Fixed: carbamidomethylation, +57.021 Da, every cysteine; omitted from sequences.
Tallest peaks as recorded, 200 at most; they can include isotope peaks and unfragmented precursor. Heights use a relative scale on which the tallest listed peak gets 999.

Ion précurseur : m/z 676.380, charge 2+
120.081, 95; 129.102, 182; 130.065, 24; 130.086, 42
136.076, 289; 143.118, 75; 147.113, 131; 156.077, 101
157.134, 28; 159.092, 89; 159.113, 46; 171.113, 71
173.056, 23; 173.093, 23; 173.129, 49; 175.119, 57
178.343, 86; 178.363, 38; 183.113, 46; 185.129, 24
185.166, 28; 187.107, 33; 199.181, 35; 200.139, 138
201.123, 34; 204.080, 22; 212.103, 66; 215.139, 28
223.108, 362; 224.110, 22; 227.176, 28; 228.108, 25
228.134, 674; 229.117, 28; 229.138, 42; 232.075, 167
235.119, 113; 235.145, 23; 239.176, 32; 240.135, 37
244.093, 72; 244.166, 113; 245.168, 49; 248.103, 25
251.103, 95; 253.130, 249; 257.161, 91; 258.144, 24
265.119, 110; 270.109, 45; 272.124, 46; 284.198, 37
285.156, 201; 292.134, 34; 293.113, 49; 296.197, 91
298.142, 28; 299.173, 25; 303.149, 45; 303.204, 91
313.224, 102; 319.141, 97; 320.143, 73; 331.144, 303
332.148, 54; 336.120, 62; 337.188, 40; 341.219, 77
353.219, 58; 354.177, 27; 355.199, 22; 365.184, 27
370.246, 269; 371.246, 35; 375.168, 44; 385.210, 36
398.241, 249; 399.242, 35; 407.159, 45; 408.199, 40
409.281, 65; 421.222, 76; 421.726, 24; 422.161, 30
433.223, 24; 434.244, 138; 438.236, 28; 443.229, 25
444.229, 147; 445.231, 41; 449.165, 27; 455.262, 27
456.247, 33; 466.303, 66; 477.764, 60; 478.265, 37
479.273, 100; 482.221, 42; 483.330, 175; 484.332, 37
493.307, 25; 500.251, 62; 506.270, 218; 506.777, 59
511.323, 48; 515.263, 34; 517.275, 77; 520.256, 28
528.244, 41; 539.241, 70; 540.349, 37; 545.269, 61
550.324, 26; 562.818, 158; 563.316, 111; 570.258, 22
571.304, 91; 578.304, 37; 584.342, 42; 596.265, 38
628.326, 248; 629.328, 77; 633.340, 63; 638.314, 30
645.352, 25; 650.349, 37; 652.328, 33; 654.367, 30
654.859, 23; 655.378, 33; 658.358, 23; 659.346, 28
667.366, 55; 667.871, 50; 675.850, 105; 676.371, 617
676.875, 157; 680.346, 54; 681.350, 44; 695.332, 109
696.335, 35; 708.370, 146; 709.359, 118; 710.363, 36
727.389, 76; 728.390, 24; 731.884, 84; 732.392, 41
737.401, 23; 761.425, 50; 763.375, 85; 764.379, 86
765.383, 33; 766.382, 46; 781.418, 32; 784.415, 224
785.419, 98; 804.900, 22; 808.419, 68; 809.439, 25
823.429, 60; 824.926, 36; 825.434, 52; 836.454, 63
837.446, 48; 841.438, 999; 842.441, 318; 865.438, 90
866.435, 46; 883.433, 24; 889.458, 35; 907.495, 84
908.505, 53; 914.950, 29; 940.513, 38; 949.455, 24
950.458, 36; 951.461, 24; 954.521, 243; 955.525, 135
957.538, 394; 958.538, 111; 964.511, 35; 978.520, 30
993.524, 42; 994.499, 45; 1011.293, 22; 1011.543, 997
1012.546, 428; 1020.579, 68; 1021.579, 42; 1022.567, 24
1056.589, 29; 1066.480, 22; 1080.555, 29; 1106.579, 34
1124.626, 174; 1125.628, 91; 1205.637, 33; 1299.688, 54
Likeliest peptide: GGILGLGGVGHMGVK
How sure: 0.99
Molecular formula: C59H102N18O16S
Share of listed intensity explained: 45%
Cleavages seen: 12 of 14
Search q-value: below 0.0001
Measured neutral mass: 1350.745 Da
Residues whose order the peaks leave open: G1-I3
Fragment matches: 129.102: y1-H2O; 130.086: y1-NH3; 143.118: GI-CO internal; 147.113: y1; 171.113: GI internal; 199.181: IL-CO internal; 200.139: a3; 227.176: IL internal; 228.134: b3; 229.138: b3 isotope; 284.198: GIL internal; 285.156: GLGG internal; 303.204: y3; 313.224: a4; 341.219: b4; 370.246: a5; 371.246: a5 isotope; 398.241: b5; 399.242: b5 isotope; 421.222: y9^2+; 421.726: y9^2+ isotope; 434.244: y4; 477.764: y10^2+; 478.265: y10^2+ isotope; 483.330: a6; 484.332: a6 isotope; 506.270: y11^2+; 511.323: b6; 562.818: y12^2+; 563.316: y12^2+ isotope; 571.304: y5; 628.326: y6; 629.328: y6 isotope; 727.389: y7; 728.390: y7 isotope; 784.415: y8; 785.419: y8 isotope; 841.438: y9; 842.441: y9 isotope; 954.521: y10; 955.525: y10 isotope; 1011.543: y11; 1012.546: y11 isotope; 1106.579: b13; 1124.626: y12; 1125.628: y12 isotope

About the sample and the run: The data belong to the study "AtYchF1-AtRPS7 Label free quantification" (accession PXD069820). The biological material was derived from Arabidopsis thaliana. Sample conditions: material: whole seedlings; time: 11 days old. enzyme=trypsin. Peptides were fragmented with HCD and the spectra were recorded on Orbitrap Fusion Lumos.